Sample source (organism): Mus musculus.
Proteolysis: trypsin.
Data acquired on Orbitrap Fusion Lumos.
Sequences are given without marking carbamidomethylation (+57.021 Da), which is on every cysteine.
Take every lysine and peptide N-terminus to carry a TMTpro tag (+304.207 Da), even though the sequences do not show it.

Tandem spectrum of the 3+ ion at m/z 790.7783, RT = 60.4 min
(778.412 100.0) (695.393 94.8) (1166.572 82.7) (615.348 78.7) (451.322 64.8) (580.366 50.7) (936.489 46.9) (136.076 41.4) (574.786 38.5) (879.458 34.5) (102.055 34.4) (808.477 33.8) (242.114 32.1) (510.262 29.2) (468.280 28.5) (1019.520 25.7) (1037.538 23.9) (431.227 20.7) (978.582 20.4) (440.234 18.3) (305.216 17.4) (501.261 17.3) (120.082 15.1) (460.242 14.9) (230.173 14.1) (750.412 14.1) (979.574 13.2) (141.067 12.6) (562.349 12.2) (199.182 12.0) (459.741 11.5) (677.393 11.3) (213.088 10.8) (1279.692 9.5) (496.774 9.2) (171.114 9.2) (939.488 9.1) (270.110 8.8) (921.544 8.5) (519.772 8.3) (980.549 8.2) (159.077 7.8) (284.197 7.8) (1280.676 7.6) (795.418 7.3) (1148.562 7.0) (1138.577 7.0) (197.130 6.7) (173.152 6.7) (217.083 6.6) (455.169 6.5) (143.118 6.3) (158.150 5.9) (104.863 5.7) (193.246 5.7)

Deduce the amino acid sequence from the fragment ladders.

Neutral precursor mass: 2369.313 Da, from m/z 790.7783 at charge 3+.

From a start of water plus a proton (19.018), the y ions read from the C-terminal end:
y1 451.322: +432.304 = K(+304.21)
y2 580.366: +129.044 = E
y3 695.393: +115.027 = D
y4 808.477: +113.084 = L/I
y6 978.582: +170.105 = perhaps A + V, or G + L/I (order unknown)
Subtracting the last y ion from MH+: 1391.74 = residues left unassigned

b series, read from the N-terminus, beginning at a proton (1.007):
b1 468.280: +467.273 = Y with the terminal +304.21
b2 615.348: +147.068 = F
b3 778.412: +163.064 = Y
b4 879.458: +101.046 = T
b5 936.489: +57.031 = G
b6 1037.538: +101.049 = T
b7 1166.572: +129.034 = E

The complement of y 978.582 lies 226.17 from b 1166.572: a gap consistent with L/I + L/I

Partial sequence: YFYTGTE<gap 226.17><gap 170.105>LDEK. Read L as L or I.

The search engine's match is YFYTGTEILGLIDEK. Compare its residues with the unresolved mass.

Gap 226.17 -> IL (226.168)
Gap 170.105 -> GL (170.106)
Peptide mass: 2369.302 Da (calculated).

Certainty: 99%
Fragment ions: 102.055 = immonium E | 120.082 = immonium F | 136.076 = immonium Y | 141.067 = internal-TG-H2O | 143.118 = internal-LG-CO | 159.077 = internal-TG | 171.114 = internal-LG | 284.197 = internal-ILG | 305.216 = whole tag | 451.322 = y1 | 468.280 = b1 | 562.349 = y2-H2O | 580.366 = y2 | 615.348 = b2 | 695.393 = y3 | 750.412 = a3 | 778.412 = b3 | 808.477 = y4 | 879.458 = b4 | 936.489 = b5 | 978.582 = y6 | 1019.520 = b6-H2O | 1037.538 = b6 | 1138.577 = a7 | 1148.562 = b7-H2O | 1166.572 = b7